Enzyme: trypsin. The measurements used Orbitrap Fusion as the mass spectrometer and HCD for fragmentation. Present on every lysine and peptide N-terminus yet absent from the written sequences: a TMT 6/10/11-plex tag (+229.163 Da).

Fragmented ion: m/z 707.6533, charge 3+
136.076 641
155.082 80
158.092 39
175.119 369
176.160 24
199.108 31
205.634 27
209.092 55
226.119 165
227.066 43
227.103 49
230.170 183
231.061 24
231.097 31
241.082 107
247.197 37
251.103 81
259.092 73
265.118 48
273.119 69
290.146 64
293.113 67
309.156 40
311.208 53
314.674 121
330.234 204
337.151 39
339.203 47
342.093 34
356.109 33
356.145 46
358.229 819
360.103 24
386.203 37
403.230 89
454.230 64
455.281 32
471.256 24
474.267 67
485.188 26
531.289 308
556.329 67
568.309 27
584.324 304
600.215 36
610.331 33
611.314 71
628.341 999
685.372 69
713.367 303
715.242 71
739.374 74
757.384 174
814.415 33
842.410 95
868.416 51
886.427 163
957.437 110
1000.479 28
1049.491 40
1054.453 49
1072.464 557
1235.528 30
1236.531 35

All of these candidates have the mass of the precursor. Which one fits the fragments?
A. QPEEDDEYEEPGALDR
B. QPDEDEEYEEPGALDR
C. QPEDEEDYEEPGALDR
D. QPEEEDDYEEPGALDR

QPEEEDDYEEPGALDR, candidate D.

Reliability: confident, 99%
Labelled peaks: 628.341 is y6, 358.229 is b1, 136.076 is imm Y, 1072.464 is b7, 175.119 is y1, 531.289 is y5, 584.324 is b3, 713.367 is b4, 330.234 is a1, 230.170 is cleaved tag, 757.384 is y7, 226.119 is internal-PGA, 886.427 is y8, 314.674 is y6++, 957.437 is b6, 241.082 is internal-EE-H2O, 842.410 is b5, 403.230 is y3, 155.082 is internal-PG, 739.374 is y7-H2O, 259.092 is internal-EE, 611.314 is y6-NH3, 715.242 is internal-PEEEDD, 273.119 is y2-NH3, 685.372 is a4, 293.113 is internal-YE, 474.267 is y4, 556.329 is a3, 290.146 is y2, 454.230 is internal-PGALD, 209.092 is internal-PE-H2O, 868.416 is y8-H2O, 1054.453 is b7-H2O, 227.103 is internal-PE, 265.118 is internal-YE-CO, 339.203 is internal-PGAL, 356.145 is internal-PEE, 1049.491 is y9, 158.092 is y1-NH3, 386.203 is y3-NH3, 600.215 is internal-PEEED, 1236.531 is b8 isotope, 342.093 is internal-EDD-H2O, 814.415 is a5, 610.331 is y6-H2O, 455.281 is b2, 199.108 is internal-PE-CO, 231.097 is internal-EE-CO, 1235.528 is b8, 485.188 is internal-PEEE, 231.061 is internal-DD, 360.103 is internal-EDD